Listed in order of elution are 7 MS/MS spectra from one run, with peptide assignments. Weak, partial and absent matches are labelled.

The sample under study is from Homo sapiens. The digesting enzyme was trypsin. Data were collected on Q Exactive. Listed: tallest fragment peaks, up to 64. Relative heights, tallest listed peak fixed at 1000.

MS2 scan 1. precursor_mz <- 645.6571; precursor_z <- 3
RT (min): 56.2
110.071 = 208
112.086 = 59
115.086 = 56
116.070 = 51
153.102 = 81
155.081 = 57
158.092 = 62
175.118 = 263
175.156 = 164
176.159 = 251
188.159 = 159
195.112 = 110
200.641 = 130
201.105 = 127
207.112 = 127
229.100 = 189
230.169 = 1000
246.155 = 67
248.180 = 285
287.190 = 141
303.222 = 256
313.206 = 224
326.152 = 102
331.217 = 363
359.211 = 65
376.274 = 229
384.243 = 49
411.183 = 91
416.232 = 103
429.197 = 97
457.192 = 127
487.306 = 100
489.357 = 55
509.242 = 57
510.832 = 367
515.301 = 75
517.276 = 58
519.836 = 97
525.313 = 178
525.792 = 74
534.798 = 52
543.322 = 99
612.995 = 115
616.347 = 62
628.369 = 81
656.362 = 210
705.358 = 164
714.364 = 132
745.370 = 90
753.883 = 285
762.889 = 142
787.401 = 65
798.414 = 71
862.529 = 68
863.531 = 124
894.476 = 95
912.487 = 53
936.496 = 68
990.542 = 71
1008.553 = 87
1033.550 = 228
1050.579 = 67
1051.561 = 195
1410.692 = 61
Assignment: (+229.16)-TPPMMPGS(+79.97)QRPLSAR
Certainty: good
Lower-ranked matches: (+229.16)-T(+79.97)PPMMPGSQRPLSAR (speculative)
Measured neutral mass: 1933.949 Da | Order taken from the database: P2-M4, P6-R10, P11-S13
Labelled peaks (first sequence):
110.071 = 208 "?"
112.086 = 59 "imm(R-NH3)"
115.086 = 56 "?"
116.070 = 51 "?"
153.102 = 81 "?"
155.081 = 57 "?"
158.092 = 62 "y1-NH3"
175.118 = 263 "y1"
175.156 = 164 "?"
176.159 = 251 "?"
188.159 = 159 "?"
195.112 = 110 "?"
200.641 = 130 "?"
201.105 = 127 "?"
207.112 = 127 "?"
229.100 = 189 "?"
230.169 = 1000 "whole tag"
246.155 = 67 "y2"
248.180 = 285 "?"
287.190 = 141 "?"
303.222 = 256 "a1"
313.206 = 224 "?"
326.152 = 102 "PPM internal"
331.217 = 363 "b1"
359.211 = 65 "?"
376.274 = 229 "?"
384.243 = 49 "?"
411.183 = 91 "?"
416.232 = 103 "?"
429.197 = 97 "?"
457.192 = 127 "PPMM internal"
487.306 = 100 "?"
489.357 = 55 "?"
509.242 = 57 "?"
510.832 = 367 "?"
515.301 = 75 "?"
517.276 = 58 "?"
519.836 = 97 "?"
525.313 = 178 "?"
525.792 = 74 "y10-H3PO4++"
534.798 = 52 "?"
543.322 = 99 "y5"
612.995 = 115 "parent-H3PO4+++"
616.347 = 62 "?"
628.369 = 81 "a4"
656.362 = 210 "b4"
705.358 = 164 "y13-H3PO4++"
714.364 = 132 "?"
745.370 = 90 "?"
753.883 = 285 "y14-H3PO4++"
762.889 = 142 "?"
787.401 = 65 "b5"
798.414 = 71 "?"
862.529 = 68 "?"
863.531 = 124 "?"
894.476 = 95 "?"
912.487 = 53 "?"
936.496 = 68 "?"
990.542 = 71 "?"
1008.553 = 87 "?"
1033.550 = 228 "?"
1050.579 = 67 "y10-H3PO4"
1051.561 = 195 "?"
1410.692 = 61 "?"

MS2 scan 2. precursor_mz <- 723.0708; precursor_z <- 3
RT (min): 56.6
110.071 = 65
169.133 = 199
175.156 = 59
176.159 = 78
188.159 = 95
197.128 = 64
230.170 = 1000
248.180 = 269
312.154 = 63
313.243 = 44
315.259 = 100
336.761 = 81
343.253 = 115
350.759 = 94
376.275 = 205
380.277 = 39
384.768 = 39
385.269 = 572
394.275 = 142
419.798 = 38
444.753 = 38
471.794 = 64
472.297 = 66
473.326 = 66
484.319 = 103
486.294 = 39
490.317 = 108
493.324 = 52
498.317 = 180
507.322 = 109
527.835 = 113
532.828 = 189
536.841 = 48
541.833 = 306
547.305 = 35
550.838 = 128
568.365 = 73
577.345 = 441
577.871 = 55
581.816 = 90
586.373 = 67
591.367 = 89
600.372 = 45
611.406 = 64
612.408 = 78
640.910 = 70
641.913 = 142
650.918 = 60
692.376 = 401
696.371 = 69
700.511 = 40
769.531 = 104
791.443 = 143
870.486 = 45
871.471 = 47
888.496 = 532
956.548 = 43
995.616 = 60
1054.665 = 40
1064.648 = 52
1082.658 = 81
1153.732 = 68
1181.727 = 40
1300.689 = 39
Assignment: (+229.16)-IK(+229.16)S(+79.97)PESVPVDSNK(+229.16)
Certainty: firm
Lower-ranked matches: none found
Measured neutral mass: 2166.191 Da | Order taken from the database: P4-E5, S6-V7
Labelled peaks:
110.071 = 65 "?"
169.133 = 199 "VP-CO internal"
175.156 = 59 "?"
176.159 = 78 "?"
188.159 = 95 "?"
197.128 = 64 "VP internal"
230.170 = 1000 "whole tag"
248.180 = 269 "?"
312.154 = 63 "PVD internal"
313.243 = 44 "?"
315.259 = 100 "a1"
336.761 = 81 "?"
343.253 = 115 "b1"
350.759 = 94 "b2++"
376.275 = 205 "y1"
380.277 = 39 "?"
384.768 = 39 "?"
385.269 = 572 "b3-H3PO4++"
394.275 = 142 "?"
419.798 = 38 "?"
444.753 = 38 "y6++"
471.794 = 64 "?"
472.297 = 66 "?"
473.326 = 66 "?"
484.319 = 103 "?"
486.294 = 39 "?"
490.317 = 108 "y2"
493.324 = 52 "?"
498.317 = 180 "b5-H3PO4++"
507.322 = 109 "?"
527.835 = 113 "?"
532.828 = 189 "?"
536.841 = 48 "?"
541.833 = 306 "b6-H3PO4++"
547.305 = 35 "b5++"
550.838 = 128 "?"
568.365 = 73 "?"
577.345 = 441 "y3"
577.871 = 55 "?"
581.816 = 90 "b6-H2O++"
586.373 = 67 "?"
591.367 = 89 "b7-H3PO4++"
600.372 = 45 "?"
611.406 = 64 "?"
612.408 = 78 "?"
640.910 = 70 "?"
641.913 = 142 "?"
650.918 = 60 "?"
692.376 = 401 "y4"
696.371 = 69 "?"
700.511 = 40 "b2"
769.531 = 104 "b3-H3PO4"
791.443 = 143 "y5"
870.486 = 45 "y6-H2O"
871.471 = 47 "y6-NH3"
888.496 = 532 "y6"
956.548 = 43 "?"
995.616 = 60 "?"
1054.665 = 40 "?"
1064.648 = 52 "?"
1082.658 = 81 "b6-H3PO4"
1153.732 = 68 "?"
1181.727 = 40 "b7-H3PO4"
1300.689 = 39 "y10"

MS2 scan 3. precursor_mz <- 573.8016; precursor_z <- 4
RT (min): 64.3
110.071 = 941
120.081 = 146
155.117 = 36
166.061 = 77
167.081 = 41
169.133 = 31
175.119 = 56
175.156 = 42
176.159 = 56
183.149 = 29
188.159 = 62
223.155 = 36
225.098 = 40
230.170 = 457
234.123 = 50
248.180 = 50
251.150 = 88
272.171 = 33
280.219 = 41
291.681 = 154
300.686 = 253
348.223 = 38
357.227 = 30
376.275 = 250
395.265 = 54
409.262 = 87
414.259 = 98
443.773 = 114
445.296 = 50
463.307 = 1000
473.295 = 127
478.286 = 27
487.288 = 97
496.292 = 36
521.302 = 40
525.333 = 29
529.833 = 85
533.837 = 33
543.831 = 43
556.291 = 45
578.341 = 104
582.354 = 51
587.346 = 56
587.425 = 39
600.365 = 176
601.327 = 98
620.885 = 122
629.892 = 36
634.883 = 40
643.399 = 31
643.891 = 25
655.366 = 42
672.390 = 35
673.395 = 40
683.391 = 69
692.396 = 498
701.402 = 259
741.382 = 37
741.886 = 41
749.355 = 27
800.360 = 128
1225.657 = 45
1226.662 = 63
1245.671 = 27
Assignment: (+229.16)-K(+229.16)TES(+79.97)SLS(+79.97)LDIHSK(+229.16)
Certainty: fair
Lower-ranked matches: (+229.16)-K(+229.16)TESS(+79.97)LS(+79.97)LDIHSK(+229.16) (speculative); (+229.16)-K(+229.16)T(+79.97)ESSLS(+79.97)LDIHSK(+229.16) (speculative)
Measured neutral mass: 2291.177 Da
Labelled peaks (first sequence):
110.071 = 941 "imm(H)"
120.081 = 146 "?"
155.117 = 36 "?"
166.061 = 77 "?"
167.081 = 41 "?"
169.133 = 31 "?"
175.119 = 56 "?"
175.156 = 42 "?"
176.159 = 56 "?"
183.149 = 29 "?"
188.159 = 62 "?"
223.155 = 36 "y2-H2O++"
225.098 = 40 "HS internal"
230.170 = 457 "whole tag"
234.123 = 50 "?"
248.180 = 50 "?"
251.150 = 88 "IH internal"
272.171 = 33 "?"
280.219 = 41 "?"
291.681 = 154 "y3-H2O++"
300.686 = 253 "y3++"
348.223 = 38 "y4-H2O++"
357.227 = 30 "y4++"
376.275 = 250 "y1"
395.265 = 54 "?"
409.262 = 87 "b3++"
414.259 = 98 "?"
443.773 = 114 "b4-H3PO4++"
445.296 = 50 "y2-H2O"
463.307 = 1000 "y2"
473.295 = 127 "?"
478.286 = 27 "?"
487.288 = 97 "b5-H3PO4++"
496.292 = 36 "?"
521.302 = 40 "?"
525.333 = 29 "?"
529.833 = 85 "?"
533.837 = 33 "?"
543.831 = 43 "b6-H3PO4++"
556.291 = 45 "?"
578.341 = 104 "?"
582.354 = 51 "y3-H2O"
587.346 = 56 "?"
587.425 = 39 "b1"
600.365 = 176 "y3"
601.327 = 98 "?"
620.885 = 122 "?"
629.892 = 36 "?"
634.883 = 40 "?"
643.399 = 31 "?"
643.891 = 25 "?"
655.366 = 42 "?"
672.390 = 35 "?"
673.395 = 40 "?"
683.391 = 69 "?"
692.396 = 498 "?"
701.402 = 259 "?"
741.382 = 37 "b9-H3PO4++"
741.886 = 41 "b9-H3PO4++ M+1"
749.355 = 27 "?"
800.360 = 128 "?"
1225.657 = 45 "?"
1226.662 = 63 "?"
1245.671 = 27 "?"

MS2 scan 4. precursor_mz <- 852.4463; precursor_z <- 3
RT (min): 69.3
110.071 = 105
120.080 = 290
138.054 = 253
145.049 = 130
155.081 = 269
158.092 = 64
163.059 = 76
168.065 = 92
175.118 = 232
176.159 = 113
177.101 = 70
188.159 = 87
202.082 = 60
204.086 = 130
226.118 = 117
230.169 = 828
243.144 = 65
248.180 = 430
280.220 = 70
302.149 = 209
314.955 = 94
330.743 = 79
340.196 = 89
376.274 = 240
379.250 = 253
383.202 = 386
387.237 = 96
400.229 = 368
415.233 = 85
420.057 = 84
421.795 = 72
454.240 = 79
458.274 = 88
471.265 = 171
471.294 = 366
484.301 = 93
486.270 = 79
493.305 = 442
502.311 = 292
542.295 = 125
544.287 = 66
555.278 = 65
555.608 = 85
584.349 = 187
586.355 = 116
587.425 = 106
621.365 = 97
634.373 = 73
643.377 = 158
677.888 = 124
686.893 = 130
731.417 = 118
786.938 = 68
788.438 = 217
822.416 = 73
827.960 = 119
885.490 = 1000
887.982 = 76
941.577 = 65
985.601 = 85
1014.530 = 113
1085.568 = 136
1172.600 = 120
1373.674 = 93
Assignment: (+229.16)-K(+229.16)TS(+79.97)LDVSNSAEPGFLAPGAR
Certainty: fair
Lower-ranked matches: (+229.16)-K(+229.16)T(+79.97)SLDVSNSAEPGFLAPGAR (speculative)
Measured neutral mass: 2554.317 Da
Labelled peaks (first sequence):
110.071 = 105 "?"
120.080 = 290 "imm(F)"
138.054 = 253 "?"
145.049 = 130 "?"
155.081 = 269 "PG internal"
158.092 = 64 "y1-NH3"
163.059 = 76 "?"
168.065 = 92 "?"
175.118 = 232 "y1"
176.159 = 113 "?"
177.101 = 70 "?"
188.159 = 87 "?"
202.082 = 60 "SN internal"
204.086 = 130 "?"
226.118 = 117 "APG internal"
230.169 = 828 "whole tag"
243.144 = 65 "?"
248.180 = 430 "?"
280.220 = 70 "?"
302.149 = 209 "PGF internal"
314.955 = 94 "?"
330.743 = 79 "?"
340.196 = 89 "?"
376.274 = 240 "?"
379.250 = 253 "b3-H3PO4++"
383.202 = 386 "y4-NH3"
387.237 = 96 "?"
400.229 = 368 "y4"
415.233 = 85 "PGFL internal"
420.057 = 84 "?"
421.795 = 72 "?"
454.240 = 79 "y5-NH3"
458.274 = 88 "?"
471.265 = 171 "y5"
471.294 = 366 "?"
484.301 = 93 "?"
486.270 = 79 "PGFLA internal"
493.305 = 442 "b5-H3PO4++"
502.311 = 292 "?"
542.295 = 125 "b5++"
544.287 = 66 "?"
555.278 = 65 "?"
555.608 = 85 "?"
584.349 = 187 "y6"
586.355 = 116 "b7-H3PO4++"
587.425 = 106 "b1"
621.365 = 97 "?"
634.373 = 73 "?"
643.377 = 158 "b8-H3PO4++"
677.888 = 124 "?"
686.893 = 130 "b9-H3PO4++"
731.417 = 118 "y7"
786.938 = 68 "b11-H3PO4++"
788.438 = 217 "y8"
822.416 = 73 "?"
827.960 = 119 "?"
885.490 = 1000 "y9"
887.982 = 76 "?"
941.577 = 65 "?"
985.601 = 85 "b5-H3PO4"
1014.530 = 113 "y10"
1085.568 = 136 "y11"
1172.600 = 120 "y12"
1373.674 = 93 "y14"

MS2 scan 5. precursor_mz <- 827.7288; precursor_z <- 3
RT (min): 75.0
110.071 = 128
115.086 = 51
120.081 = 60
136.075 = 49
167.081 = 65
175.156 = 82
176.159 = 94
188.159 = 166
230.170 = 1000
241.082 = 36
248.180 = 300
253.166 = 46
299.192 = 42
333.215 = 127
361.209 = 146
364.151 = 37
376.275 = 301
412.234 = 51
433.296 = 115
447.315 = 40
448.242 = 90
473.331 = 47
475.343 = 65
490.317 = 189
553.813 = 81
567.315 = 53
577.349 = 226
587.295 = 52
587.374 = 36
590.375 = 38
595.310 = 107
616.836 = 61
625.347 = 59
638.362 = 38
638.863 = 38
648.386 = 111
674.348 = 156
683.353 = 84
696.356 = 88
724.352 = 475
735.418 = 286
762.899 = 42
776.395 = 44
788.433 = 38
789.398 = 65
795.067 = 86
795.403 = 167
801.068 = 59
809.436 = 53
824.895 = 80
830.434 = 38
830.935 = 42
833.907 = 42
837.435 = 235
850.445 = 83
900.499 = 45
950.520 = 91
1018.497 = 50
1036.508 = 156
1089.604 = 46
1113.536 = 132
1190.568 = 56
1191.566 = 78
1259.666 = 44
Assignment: (+229.16)-MSFEILRGS(+79.97)DGEDSASGGK(+229.16)
Certainty: firm
Lower-ranked matches: none found
Measured neutral mass: 2480.165 Da | Order taken from the database: G8-D10, G11-E12
Labelled peaks:
110.071 = 128 "?"
115.086 = 51 "?"
120.081 = 60 "imm(F)"
136.075 = 49 "?"
167.081 = 65 "?"
175.156 = 82 "?"
176.159 = 94 "?"
188.159 = 166 "?"
230.170 = 1000 "whole tag"
241.082 = 36 "?"
248.180 = 300 "?"
253.166 = 46 "?"
299.192 = 42 "?"
333.215 = 127 "a1"
361.209 = 146 "b1"
364.151 = 37 "SFE internal"
376.275 = 301 "y1"
412.234 = 51 "?"
433.296 = 115 "y2"
447.315 = 40 "?"
448.242 = 90 "b2"
473.331 = 47 "?"
475.343 = 65 "?"
490.317 = 189 "y3"
553.813 = 81 "b7++"
567.315 = 53 "a3"
577.349 = 226 "y4"
587.295 = 52 "?"
587.374 = 36 "?"
590.375 = 38 "?"
595.310 = 107 "b3"
616.836 = 61 "b9-H3PO4++"
625.347 = 59 "?"
638.362 = 38 "?"
638.863 = 38 "?"
648.386 = 111 "y5"
674.348 = 156 "b10-H3PO4++"
683.353 = 84 "?"
696.356 = 88 "a4"
724.352 = 475 "b4"
735.418 = 286 "y6"
762.899 = 42 "?"
776.395 = 44 "?"
788.433 = 38 "?"
789.398 = 65 "?"
795.067 = 86 "parent-H3PO4+++"
795.403 = 167 "parent-H3PO4+++ M+1"
801.068 = 59 "?"
809.436 = 53 "a5"
824.895 = 80 "b13-H3PO4++"
830.434 = 38 "y15-H3PO4++"
830.935 = 42 "y15-H3PO4++ M+1"
833.907 = 42 "?"
837.435 = 235 "b5"
850.445 = 83 "y7"
900.499 = 45 "?"
950.520 = 91 "b6"
1018.497 = 50 "y9-H2O"
1036.508 = 156 "y9"
1089.604 = 46 "?"
1113.536 = 132 "?"
1190.568 = 56 "?"
1191.566 = 78 "?"
1259.666 = 44 "?"

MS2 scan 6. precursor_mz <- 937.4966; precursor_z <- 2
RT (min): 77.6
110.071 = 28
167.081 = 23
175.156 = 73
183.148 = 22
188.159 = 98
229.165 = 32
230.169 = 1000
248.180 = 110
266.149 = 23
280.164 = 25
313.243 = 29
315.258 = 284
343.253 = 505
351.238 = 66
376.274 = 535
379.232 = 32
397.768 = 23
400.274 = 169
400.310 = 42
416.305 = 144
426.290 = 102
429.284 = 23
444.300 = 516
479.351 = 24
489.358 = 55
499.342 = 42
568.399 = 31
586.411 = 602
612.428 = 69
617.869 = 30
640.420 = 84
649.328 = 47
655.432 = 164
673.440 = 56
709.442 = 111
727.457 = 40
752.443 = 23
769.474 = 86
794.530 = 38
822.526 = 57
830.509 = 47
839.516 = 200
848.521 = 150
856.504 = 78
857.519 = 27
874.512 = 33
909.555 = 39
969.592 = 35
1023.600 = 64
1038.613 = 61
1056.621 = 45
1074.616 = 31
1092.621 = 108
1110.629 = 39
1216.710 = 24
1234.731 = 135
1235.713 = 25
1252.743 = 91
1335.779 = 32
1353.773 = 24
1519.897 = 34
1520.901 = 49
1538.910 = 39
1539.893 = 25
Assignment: (+229.16)-LTPVS(+79.97)LSNS(+79.97)PIK(+229.16)
Certainty: good
Lower-ranked matches: (+229.16)-LT(+79.97)PVSLSNS(+79.97)PIK(+229.16) (speculative)
Measured neutral mass: 1872.979 Da | Order taken from the database: P3-V4, S5-S9
Labelled peaks (first sequence):
110.071 = 28 "?"
167.081 = 23 "?"
175.156 = 73 "?"
183.148 = 22 "?"
188.159 = 98 "?"
229.165 = 32 "?"
230.169 = 1000 "whole tag"
248.180 = 110 "?"
266.149 = 23 "?"
280.164 = 25 "?"
313.243 = 29 "?"
315.258 = 284 "a1"
343.253 = 505 "b1"
351.238 = 66 "?"
376.274 = 535 "y1"
379.232 = 32 "?"
397.768 = 23 "?"
400.274 = 169 "?"
400.310 = 42 "?"
416.305 = 144 "a2"
426.290 = 102 "b2-H2O"
429.284 = 23 "?"
444.300 = 516 "b2"
479.351 = 24 "?"
489.358 = 55 "y2"
499.342 = 42 "?"
568.399 = 31 "y3-H2O"
586.411 = 602 "y3"
612.428 = 69 "a4"
617.869 = 30 "?"
640.420 = 84 "b4"
649.328 = 47 "?"
655.432 = 164 "y4-H3PO4"
673.440 = 56 "?"
709.442 = 111 "b5-H3PO4"
727.457 = 40 "?"
752.443 = 23 "?"
769.474 = 86 "y5-H3PO4"
794.530 = 38 "?"
822.526 = 57 "b6-H3PO4"
830.509 = 47 "?"
839.516 = 200 "?"
848.521 = 150 "?"
856.504 = 78 "y6-H3PO4"
857.519 = 27 "?"
874.512 = 33 "?"
909.555 = 39 "b7-H3PO4"
969.592 = 35 "y7-H3PO4"
1023.600 = 64 "b8-H3PO4"
1038.613 = 61 "?"
1056.621 = 45 "?"
1074.616 = 31 "?"
1092.621 = 108 "?"
1110.629 = 39 "?"
1216.710 = 24 "?"
1234.731 = 135 "?"
1235.713 = 25 "?"
1252.743 = 91 "?"
1335.779 = 32 "?"
1353.773 = 24 "?"
1519.897 = 34 "?"
1520.901 = 49 "?"
1538.910 = 39 "?"
1539.893 = 25 "?"

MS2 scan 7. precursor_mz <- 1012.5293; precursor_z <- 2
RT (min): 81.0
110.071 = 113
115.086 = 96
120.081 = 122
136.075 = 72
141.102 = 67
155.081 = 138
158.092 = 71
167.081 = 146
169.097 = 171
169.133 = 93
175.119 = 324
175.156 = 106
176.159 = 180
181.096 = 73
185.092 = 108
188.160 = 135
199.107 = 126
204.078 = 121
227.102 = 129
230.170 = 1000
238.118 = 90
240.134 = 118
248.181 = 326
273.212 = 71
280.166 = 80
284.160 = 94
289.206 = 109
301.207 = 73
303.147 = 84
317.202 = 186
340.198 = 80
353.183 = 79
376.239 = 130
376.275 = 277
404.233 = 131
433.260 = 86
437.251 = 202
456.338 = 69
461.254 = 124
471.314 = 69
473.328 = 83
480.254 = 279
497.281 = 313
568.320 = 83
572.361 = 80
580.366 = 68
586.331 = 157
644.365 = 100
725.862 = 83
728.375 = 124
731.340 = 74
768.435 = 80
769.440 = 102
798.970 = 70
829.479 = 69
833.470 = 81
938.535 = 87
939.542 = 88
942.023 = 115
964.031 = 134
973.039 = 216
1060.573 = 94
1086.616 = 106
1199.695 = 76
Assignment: (+229.16)-SSGPTS(+79.97)LFAVTVAPPGAR
Certainty: tentative
Lower-ranked matches: (+229.16)-SSGPT(+79.97)SLFAVTVAPPGAR (tentative)
Measured neutral mass: 2023.044 Da
Labelled peaks (first sequence):
110.071 = 113 "?"
115.086 = 96 "?"
120.081 = 122 "imm(F)"
136.075 = 72 "?"
141.102 = 67 "?"
155.081 = 138 "?"
158.092 = 71 "y1-NH3"
167.081 = 146 "?"
169.097 = 171 "?"
169.133 = 93 "?"
175.119 = 324 "y1"
175.156 = 106 "?"
176.159 = 180 "?"
181.096 = 73 "?"
185.092 = 108 "?"
188.160 = 135 "?"
199.107 = 126 "?"
204.078 = 121 "?"
227.102 = 129 "?"
230.170 = 1000 "whole tag"
238.118 = 90 "?"
240.134 = 118 "?"
248.181 = 326 "?"
273.212 = 71 "?"
280.166 = 80 "?"
284.160 = 94 "?"
289.206 = 109 "a1"
301.207 = 73 "?"
303.147 = 84 "?"
317.202 = 186 "b1"
340.198 = 80 "?"
353.183 = 79 "?"
376.239 = 130 "a2"
376.275 = 277 "?"
404.233 = 131 "b2"
433.260 = 86 "a3"
437.251 = 202 "?"
456.338 = 69 "?"
461.254 = 124 "b3"
471.314 = 69 "?"
473.328 = 83 "?"
480.254 = 279 "y5-NH3"
497.281 = 313 "y5"
568.320 = 83 "y6"
572.361 = 80 "?"
580.366 = 68 "?"
586.331 = 157 "?"
644.365 = 100 "?"
725.862 = 83 "?"
728.375 = 124 "b6-H3PO4"
731.340 = 74 "?"
768.435 = 80 "y8"
769.440 = 102 "?"
798.970 = 70 "?"
829.479 = 69 "?"
833.470 = 81 "?"
938.535 = 87 "y10"
939.542 = 88 "y10 M+1"
942.023 = 115 "?"
964.031 = 134 "?"
973.039 = 216 "?"
1060.573 = 94 "?"
1086.616 = 106 "?"
1199.695 = 76 "?"